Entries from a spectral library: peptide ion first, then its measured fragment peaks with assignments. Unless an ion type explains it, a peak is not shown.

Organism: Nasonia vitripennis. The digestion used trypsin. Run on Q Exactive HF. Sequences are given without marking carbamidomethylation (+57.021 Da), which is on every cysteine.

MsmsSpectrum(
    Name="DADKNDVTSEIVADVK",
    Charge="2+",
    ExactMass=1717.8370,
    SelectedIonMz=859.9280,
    peak_list=[(129.102, 100, "y1-H2O"), (130.086, 21, "y1-NH3"), (143.117, 29, "VA-CO internal"), (147.113, 47, "y1"), (171.112, 22, "VA internal"), (244.129, 22, "DK internal"), (246.181, 50, "y2"), (361.207, 19, "y3"), (432.245, 25, "y4"), (531.313, 18, "y5"), (544.232, 19, "b5"), (659.254, 19, "b6"), (758.329, 17, "b7"), (851.418, 37, "p-NH3²⁺"), (961.521, 55, "y9"), (1060.583, 17, "y10"), (1175.612, 26, "y11"), (1289.653, 39, "y12"), (1473.662, 17, "b14")]
)
Conf.: 99%